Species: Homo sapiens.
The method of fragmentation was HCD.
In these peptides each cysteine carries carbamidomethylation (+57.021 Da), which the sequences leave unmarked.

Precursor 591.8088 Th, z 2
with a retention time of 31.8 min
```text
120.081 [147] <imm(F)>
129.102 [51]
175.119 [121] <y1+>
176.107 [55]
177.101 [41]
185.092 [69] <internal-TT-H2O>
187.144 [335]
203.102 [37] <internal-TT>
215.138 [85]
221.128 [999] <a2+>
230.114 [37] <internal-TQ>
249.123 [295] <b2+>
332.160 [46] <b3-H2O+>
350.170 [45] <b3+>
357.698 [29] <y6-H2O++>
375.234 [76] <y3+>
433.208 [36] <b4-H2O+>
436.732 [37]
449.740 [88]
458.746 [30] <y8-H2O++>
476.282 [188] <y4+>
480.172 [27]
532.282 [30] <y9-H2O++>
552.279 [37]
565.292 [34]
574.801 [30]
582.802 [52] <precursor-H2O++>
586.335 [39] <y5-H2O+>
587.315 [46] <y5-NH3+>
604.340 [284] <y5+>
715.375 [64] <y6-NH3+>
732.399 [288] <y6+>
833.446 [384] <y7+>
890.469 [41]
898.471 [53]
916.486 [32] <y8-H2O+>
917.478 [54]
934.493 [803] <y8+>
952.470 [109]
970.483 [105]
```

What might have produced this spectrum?
* TFTTQQTSLR (confidence 0.99)